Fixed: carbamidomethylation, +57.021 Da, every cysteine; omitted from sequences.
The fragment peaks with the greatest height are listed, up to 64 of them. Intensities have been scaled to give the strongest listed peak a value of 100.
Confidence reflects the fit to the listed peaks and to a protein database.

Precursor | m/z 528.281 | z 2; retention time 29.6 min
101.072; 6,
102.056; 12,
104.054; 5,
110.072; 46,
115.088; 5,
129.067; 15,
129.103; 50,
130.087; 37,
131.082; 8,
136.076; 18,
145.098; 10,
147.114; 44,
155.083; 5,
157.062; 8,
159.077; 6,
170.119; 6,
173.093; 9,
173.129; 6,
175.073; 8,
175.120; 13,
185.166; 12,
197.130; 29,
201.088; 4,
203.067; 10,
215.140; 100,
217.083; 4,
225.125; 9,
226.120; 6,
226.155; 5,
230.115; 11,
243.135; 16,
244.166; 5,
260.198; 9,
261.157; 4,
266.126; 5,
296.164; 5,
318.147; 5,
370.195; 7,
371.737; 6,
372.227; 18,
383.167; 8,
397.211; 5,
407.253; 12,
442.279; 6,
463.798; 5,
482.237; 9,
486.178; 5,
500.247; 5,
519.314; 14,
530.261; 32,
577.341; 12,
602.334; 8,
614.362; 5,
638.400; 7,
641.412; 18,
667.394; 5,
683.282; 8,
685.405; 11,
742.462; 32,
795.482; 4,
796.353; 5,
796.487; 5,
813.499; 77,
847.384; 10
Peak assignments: y1 +K at 147.114, y2 +L at 260.198, y5 +HQL at 638.400, b2 +SD at 203.067, b6 at 683.282, b7 +L at 796.353, y1-H2O at 129.103, y1-NH3 at 130.087, a2 at 175.073, immonium Q at 101.072, immonium H at 110.072
Rank 1: SDSQHQLLK 98%
Share of listed intensity explained: 26%
Cleavages seen: 5 of 8
Source protein: Ribosome-recycling factor, mitochondrial (CAALFM_CR03950WA, Q5A6S7)
Organism: Candida albicans
Peptide ends: one end was not made by the enzyme

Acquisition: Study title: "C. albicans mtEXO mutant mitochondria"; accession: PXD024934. The sample comes from Candida albicans. The peptides come from proteins digested with trypsin. Data were collected with HCD fragmentation on LTQ Orbitrap Elite.